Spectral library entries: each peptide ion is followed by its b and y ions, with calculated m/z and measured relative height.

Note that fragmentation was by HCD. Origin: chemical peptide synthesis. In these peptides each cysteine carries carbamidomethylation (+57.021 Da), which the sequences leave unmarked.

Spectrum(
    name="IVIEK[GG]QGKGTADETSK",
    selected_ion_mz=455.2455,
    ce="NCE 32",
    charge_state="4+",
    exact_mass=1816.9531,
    masses=[147.113,213.160,234.145,290.135,326.244,335.193,464.235,468.735,497.246,535.941,561.275,579.262,650.299,682.344,746.866,751.347,803.408,808.368,936.463,993.485,1121.543],
    heights=[29,80,44,3,5,48,41,6,16,16,11,37,24,57,100,12,22,54,5,27,6],
    annotation=["y1","b2","y2","y5^2","b3","y3","y4","y9^2","y10^2","y14^3","y11^2","y5","y6","y12^2","y13^2","y7","y14^2","y8","y9","y10","y11"]
)

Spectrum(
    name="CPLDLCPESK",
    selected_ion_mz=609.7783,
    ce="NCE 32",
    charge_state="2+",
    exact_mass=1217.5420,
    masses=[147.113,234.145,258.091,363.187,371.175,460.240,486.202,529.763,599.286,620.271,733.355,759.316,848.382,961.466,985.412,1058.519],
    heights=[14,50,17,5,51,100,24,47,19,40,41,13,85,58,3,18],
    annotation=["y1","y2","b2","y3","b3","y4","b4","y9^2","b5","y5","y6","b6","y7","y8","b8","y9"]
)

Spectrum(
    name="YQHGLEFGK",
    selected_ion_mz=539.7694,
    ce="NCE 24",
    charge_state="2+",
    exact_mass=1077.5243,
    masses=[147.113,204.134,292.129,351.203,394.208,429.188,458.238,480.245,486.210,593.329,599.294,650.351,728.336,787.410,875.405,915.468,932.426],
    heights=[4,9,46,16,76,21,10,5,2,3,4,35,13,100,7,1,6],
    annotation=["y1","y2","b2","y3","y7^2","b3","y8^2","y4","b4","y5","b5","y6","b6","y7","b7","y8","b8"]
)

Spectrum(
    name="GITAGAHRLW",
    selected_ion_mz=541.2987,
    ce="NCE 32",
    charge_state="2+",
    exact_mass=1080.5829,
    masses=[171.113,205.097,272.160,341.693,370.204,382.712,405.722,439.254,456.246,474.282,611.341,682.378,739.400,764.416,810.437,911.485],
    heights=[25,14,19,5,19,4,28,4,56,13,29,19,100,5,70,76],
    annotation=["b2","y1","b3","y5^2","y6^2","b8^2","y7^2","b9^2","y8^2","y3","y4","y5","y6","b8","y7","y8"]
)

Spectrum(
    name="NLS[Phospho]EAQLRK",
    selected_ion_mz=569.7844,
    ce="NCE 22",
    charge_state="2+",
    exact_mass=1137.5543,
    masses=[147.113,228.134,303.214,372.722,395.133,416.298,456.221,544.357,595.212,615.394,744.436,836.355,911.435,992.456],
    heights=[23,53,19,6,22,19,100,25,7,45,63,6,69,29],
    annotation=["y1","b2","y2","y6^2","b3","y3","y7^2","y4","b5","y5","y6","b7","y7","b8"]
)

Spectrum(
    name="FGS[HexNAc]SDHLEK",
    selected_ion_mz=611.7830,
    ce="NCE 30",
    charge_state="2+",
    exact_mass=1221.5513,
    masses=[147.113,205.097,276.155,389.239,526.298,641.325,728.357],
    heights=[11,24,8,11,100,12,22],
    annotation=["y1","b2","y2","y3","y4","y5","y6"]
)

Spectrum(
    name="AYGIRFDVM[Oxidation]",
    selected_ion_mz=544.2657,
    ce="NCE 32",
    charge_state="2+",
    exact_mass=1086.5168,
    masses=[166.053,235.108,265.122,292.129,508.747,527.217,561.314,683.318,708.383,796.402,823.410,853.424,922.478,1016.487],
    heights=[79,23,14,14,4,2,8,17,2,8,75,100,26,5],
    annotation=["y1","b2","y2","b3","y8^2","y4","b5","y5","b6","y6","b7","y7","b8","y8"]
)

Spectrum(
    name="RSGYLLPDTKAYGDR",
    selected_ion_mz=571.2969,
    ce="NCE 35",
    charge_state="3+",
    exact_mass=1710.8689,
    masses=[175.119,290.146,301.162,347.167,355.185,405.709,463.222,464.225,510.231,511.749,568.291,577.309,581.268,601.830,690.393,709.363,810.410,902.473,925.437,1003.521,1022.490],
    heights=[32,1,2,14,11,20,4,41,37,28,2,84,100,5,49,15,17,31,11,4,31],
    annotation=["y1","y2","b3","y3","y6^2","y7^2","y8^2","b4","y4","y9^2","y10^2","b5","y5","b11^2","b6","y6","y7","b8","y8","b9","y9"]
)

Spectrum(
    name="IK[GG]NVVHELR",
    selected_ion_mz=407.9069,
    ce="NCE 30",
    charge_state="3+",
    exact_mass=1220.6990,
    masses=[175.119,277.656,288.203,327.190,356.229,376.724,417.246,433.746,470.272,554.305,554.815,569.341,653.373,668.409,752.441,866.484],
    heights=[17,36,38,11,7,7,40,35,9,100,24,14,49,4,15,28],
    annotation=["y1","y4^2","y2","y5^2","b2","y6^2","y3","y7^2","b3","y4","y8^2","b4","y5","b5","y6","y7"]
)

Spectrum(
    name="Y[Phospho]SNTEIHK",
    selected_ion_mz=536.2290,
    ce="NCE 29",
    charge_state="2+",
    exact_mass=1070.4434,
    masses=[147.113,284.172,331.069,371.198,397.256,414.714,526.298,546.160,627.346,741.389,828.421,925.345],
    heights=[55,96,53,38,44,37,49,13,74,100,44,42],
    annotation=["y1","y2","b2","y6^2","y3","y7^2","y4","b4","y5","y6","y7","b7"]
)